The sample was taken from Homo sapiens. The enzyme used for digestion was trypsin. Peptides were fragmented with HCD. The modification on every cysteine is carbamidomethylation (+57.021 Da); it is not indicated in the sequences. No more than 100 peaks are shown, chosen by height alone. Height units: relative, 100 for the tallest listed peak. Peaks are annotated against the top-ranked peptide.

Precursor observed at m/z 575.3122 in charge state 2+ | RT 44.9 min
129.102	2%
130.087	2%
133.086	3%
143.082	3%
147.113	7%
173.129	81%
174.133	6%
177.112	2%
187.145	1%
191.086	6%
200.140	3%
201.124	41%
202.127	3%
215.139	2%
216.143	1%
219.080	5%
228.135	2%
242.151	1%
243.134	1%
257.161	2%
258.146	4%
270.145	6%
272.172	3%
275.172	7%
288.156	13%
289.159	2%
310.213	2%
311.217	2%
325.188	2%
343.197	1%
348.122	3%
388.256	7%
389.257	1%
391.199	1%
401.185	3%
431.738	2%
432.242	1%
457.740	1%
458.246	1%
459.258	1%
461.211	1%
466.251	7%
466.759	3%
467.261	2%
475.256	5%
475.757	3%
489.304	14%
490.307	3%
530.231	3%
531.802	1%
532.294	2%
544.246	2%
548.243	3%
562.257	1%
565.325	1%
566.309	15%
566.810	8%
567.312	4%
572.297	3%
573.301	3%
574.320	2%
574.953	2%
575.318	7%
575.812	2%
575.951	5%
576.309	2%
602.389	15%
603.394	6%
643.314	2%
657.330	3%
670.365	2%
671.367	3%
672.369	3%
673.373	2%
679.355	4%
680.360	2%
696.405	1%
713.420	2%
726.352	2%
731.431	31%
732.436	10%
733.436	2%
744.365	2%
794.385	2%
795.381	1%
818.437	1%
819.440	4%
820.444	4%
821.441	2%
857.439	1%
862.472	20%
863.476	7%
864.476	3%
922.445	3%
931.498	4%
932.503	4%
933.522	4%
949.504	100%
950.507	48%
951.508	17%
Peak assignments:
| m/z | ion |
|---|---|
| 129.102 | y1-H2O |
| 130.087 | y1-NH3 |
| 147.113 | y1 |
| 173.129 | a2 |
| 174.133 | a2 M+1 |
| 187.145 | internal LT-CO |
| 191.086 | internal SM-CO |
| 201.124 | b2 |
| 202.127 | b2 M+1 |
| 215.139 | internal LT |
| 216.143 | internal LT M+1 |
| 219.080 | internal SM |
| 242.151 | internal IQ |
| 243.134 | internal EL |
| 257.161 | y2-H2O |
| 258.146 | y2-NH3 |
| 270.145 | b3-H2O |
| 275.172 | y2 |
| 288.156 | b3 |
| 289.159 | b3 M+1 |
| 325.188 | internal TIQ-H2O |
| 343.197 | internal TIQ |
| 348.122 | internal SME |
| 388.256 | y3 |
| 389.257 | y3 M+1 |
| 401.185 | b4-H2O |
| 431.738 | y7++ |
| 432.242 | y7++ M+1 |
| 461.211 | internal LSME |
| 466.251 | y8-H2O++ |
| 475.256 | y8++ |
| 475.757 | y8++ M+1 |
| 489.304 | y4 |
| 490.307 | y4 M+1 |
| 530.231 | b5-H2O |
| 531.802 | y9++ |
| 548.243 | b5 |
| 566.309 | p-H2O++ |
| 566.810 | p-H2O++ M+1 |
| 567.312 | p-H2O++ M+2 |
| 575.318 | p++ |
| 602.389 | y5 |
| 603.394 | y5 M+1 |
| 643.314 | b6-H2O |
| 713.420 | y6-H2O |
| 731.431 | y6 |
| 732.436 | y6 M+1 |
| 733.436 | y6 M+2 |
| 744.365 | b7-H2O |
| 857.439 | b8-H2O |
| 862.472 | y7 |
| 863.476 | y7 M+1 |
| 864.476 | y7 M+2 |
| 931.498 | y8-H2O |
| 932.503 | y8-H2O M+1 |
| 949.504 | y8 |
| 950.507 | y8 M+1 |
| 951.508 | y8 M+2 |
Peptide: SLSMELTIQK [0.99]
Mods: none
Precursor mass error: -1.1 ppm
Backbone bonds with an ion: 9 of 9
Protein match: Centromere/kinetochore protein zw10 homolog (ZW10, O43264)
Protein positions: 161-170
Protein's organism: Homo sapiens
Neutral mass: 1148.610 Da
Residues whose order the peaks leave open: none